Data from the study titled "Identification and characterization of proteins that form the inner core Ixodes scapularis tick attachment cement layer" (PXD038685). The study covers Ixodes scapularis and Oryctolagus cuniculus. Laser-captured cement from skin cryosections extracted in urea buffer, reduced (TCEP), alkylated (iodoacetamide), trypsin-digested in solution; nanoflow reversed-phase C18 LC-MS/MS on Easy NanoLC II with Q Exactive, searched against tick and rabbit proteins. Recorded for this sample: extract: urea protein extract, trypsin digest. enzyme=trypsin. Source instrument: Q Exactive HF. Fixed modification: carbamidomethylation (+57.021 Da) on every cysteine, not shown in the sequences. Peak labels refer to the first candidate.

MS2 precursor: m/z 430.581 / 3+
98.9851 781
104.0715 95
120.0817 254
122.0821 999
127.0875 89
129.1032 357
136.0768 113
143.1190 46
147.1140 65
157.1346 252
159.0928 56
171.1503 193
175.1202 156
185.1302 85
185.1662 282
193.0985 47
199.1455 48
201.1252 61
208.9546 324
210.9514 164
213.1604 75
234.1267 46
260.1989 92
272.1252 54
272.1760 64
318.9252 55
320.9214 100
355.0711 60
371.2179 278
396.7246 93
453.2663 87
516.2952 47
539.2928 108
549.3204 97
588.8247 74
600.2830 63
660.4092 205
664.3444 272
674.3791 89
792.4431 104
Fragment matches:
y1 +R 175.1202
y4 +FQV 549.3204
y5 +D 664.3444
y6 +K 792.4431
y6^2 396.7246
y7^2 +I 453.2663
y9^2 +GD 539.2928
y10^2 +V 588.8247
b2 +IV 213.1604
b7^2 371.2179
a2 185.1662
int(VGD) 272.1252
imm F 120.0817
Hits:
1) IVGDIKDFQVR (prob. 0.99)
Elemental formula: C58H96N16O17 | Calculated monoisotopic mass: 1288.7139 Da | Explained intensity: 30% | Cleavages seen: 7 of 10 | Precursor neutral mass: 1288.721 Da